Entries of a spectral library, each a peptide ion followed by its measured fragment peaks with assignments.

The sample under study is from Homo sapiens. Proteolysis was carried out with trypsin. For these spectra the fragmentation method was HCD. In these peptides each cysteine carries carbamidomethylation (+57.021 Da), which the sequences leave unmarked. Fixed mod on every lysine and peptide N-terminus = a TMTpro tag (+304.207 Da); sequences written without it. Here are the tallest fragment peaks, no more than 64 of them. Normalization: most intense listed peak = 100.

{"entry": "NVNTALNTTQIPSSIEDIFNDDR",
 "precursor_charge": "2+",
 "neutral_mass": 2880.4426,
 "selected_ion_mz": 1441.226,
 "data": [[120.080, 11, "Imm-F"], [138.055, 100], [144.065, 9], [158.092, 6, "y1-NH3"], [160.194, 7], [168.065, 30], [175.119, 54, "y1"], [186.076, 23], [204.086, 52], [216.098, 5, "internal-NT"], [227.842, 59], [230.170, 8], [254.113, 5, "internal-PSS-H2O"], [272.123, 5, "internal-PSS"], [274.091, 14], [290.145, 46, "y2"], [305.214, 7, "tag ion"], [366.139, 30], [391.262, 8, "a1"], [405.172, 6, "y3"], [419.256, 41, "b1"], [490.329, 14, "a2"], [502.186, 7, "y4-NH3"], [518.324, 23, "b2"], [629.274, 7, "internal-PSSIED"], [632.367, 24, "b3"], [666.281, 16, "y5"], [733.415, 22, "b4"], [742.360, 5], [776.457, 8, "a5"], [779.365, 50, "y6"], [786.439, 6, "b5-H2O"], [804.452, 37, "b5"], [894.393, 13, "y7"], [917.536, 26, "b6"], [1023.433, 9, "y8"], [1031.577, 16, "b7"], [1132.623, 8, "b8"], [1223.552, 6, "y10"], [1233.679, 7, "b9"], [1234.672, 9, "b9 M+1"], [1333.734, 5, "a10"], [1343.719, 5, "b10-H2O"], [1344.720, 7, "b10-H2O M+1"], [1361.732, 17, "b10"], [1389.625, 5, "y12-H2O"], [1390.614, 8, "y12-NH3"], [1407.634, 64, "y12"], [1408.636, 74, "y12 M+1"], [1424.206, 7], [1432.719, 18, "p-NH3++"], [1433.213, 36, "p-NH3++ M+1"], [1457.786, 5, "b11-NH3"], [1474.812, 27, "b11"], [1475.818, 28, "b11 M+1"], [1520.719, 11, "y13"], [1649.778, 8], [1749.825, 6, "y15"], [1750.827, 8, "y15 M+1"], [1851.877, 7], [1965.921, 15], [2078.996, 11], [2365.115, 9], [2423.763, 6]]}
Posterior probability: 99%